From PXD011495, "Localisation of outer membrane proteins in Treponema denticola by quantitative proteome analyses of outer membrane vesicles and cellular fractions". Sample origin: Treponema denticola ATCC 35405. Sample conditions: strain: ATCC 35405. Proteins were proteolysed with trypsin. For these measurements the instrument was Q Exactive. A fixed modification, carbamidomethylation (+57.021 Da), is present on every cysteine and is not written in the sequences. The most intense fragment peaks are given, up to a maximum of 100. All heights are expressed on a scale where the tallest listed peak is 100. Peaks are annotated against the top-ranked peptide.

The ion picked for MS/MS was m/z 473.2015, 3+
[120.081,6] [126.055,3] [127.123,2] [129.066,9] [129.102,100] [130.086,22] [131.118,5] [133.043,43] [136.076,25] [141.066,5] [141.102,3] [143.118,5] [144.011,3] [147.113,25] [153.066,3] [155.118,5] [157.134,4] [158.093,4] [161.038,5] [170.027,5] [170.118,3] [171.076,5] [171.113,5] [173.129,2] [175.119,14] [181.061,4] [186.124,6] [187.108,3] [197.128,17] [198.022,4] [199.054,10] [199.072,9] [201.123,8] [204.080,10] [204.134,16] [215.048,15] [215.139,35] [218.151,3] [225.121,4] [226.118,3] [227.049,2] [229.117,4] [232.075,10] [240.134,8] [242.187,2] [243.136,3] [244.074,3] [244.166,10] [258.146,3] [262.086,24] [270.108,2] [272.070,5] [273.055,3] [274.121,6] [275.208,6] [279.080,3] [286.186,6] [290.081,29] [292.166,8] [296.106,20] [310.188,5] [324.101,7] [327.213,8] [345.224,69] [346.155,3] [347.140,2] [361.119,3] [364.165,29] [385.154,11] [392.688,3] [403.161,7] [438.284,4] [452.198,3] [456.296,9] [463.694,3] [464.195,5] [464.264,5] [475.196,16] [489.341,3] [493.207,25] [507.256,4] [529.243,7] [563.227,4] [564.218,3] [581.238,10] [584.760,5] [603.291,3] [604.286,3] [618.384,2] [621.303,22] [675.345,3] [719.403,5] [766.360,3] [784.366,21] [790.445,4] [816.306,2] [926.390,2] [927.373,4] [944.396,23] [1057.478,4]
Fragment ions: {"y1 +K": 147.113, "y2 +G": 204.134, "y3 +C": 364.165, "y4 +E": 493.207, "y5 +K": 621.303, "y6 +Y": 784.366, "y6^2": 392.688, "y7 +C": 944.396, "y8 +I": 1057.478, "y8^2": 529.243, "b2 +AC": 232.075, "b3 +E": 361.119, "y1-18": 129.102, "y1-17": 130.086, "y2-18": 186.124, "y2-17": 187.108, "y3-18": 346.155, "y3-17": 347.140, "y4-18": 475.196, "y5-18": 603.291, "y6-18": 766.360, "y7-18": 926.390, "y7-17": 927.373, "y7-18^2": 463.694, "y9-18^2": 584.760, "a2": 204.080, "int CEI-18": 385.154, "int CEI": 403.161, "int CYK": 452.198, "int CYKE": 581.238, "imm C(cam)": 133.043, "imm Y": 136.076}
Putative IDs:
1. ACEICYKECGK (firm, 99%)
Modified residues: only the fixed ones; Elemental formula: C57H92N16O20S3; Calculated mass: 1416.5836 Da; Intensity explained: 48%; Bond coverage: 9 of 10; From protein: cysteine-S-conjugate beta-lyase (TDE_1669, Q73M41); Residues: 280-290; Taxon: Treponema denticola; Order not fixed by the main ion series: A1-C2